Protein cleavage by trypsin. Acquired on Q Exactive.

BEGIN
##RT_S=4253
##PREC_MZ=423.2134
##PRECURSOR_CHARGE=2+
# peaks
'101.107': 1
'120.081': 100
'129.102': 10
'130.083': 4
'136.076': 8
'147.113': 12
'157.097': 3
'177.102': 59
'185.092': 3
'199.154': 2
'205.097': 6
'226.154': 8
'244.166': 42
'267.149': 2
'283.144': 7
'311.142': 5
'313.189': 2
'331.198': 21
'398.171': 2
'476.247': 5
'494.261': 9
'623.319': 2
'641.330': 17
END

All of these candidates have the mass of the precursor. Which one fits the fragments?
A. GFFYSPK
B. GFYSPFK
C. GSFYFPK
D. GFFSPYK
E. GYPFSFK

Choose A, GFFYSPK. How many b and y ions does each candidate match? 6 for A, 3 for B, 2 for C, 4 for D and 1 for E.

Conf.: 99%
Annotation: 147.113 = y1 | 244.166 = y2 | 331.198 = y3 | 494.261 = y4 | 641.330 = y5 | 205.097 = b2 | 129.102 = y1-H2O | 226.154 = y2-H2O | 313.189 = y3-H2O | 476.247 = y4-H2O | 623.319 = y5-H2O | 177.102 = a2 | 157.097 = int. SP-CO | 185.092 = int. SP | 283.144 = int. FY-CO | 311.142 = int. FY | 398.171 = int. FYS | 101.107 = imm K | 120.081 = imm F | 136.076 = imm Y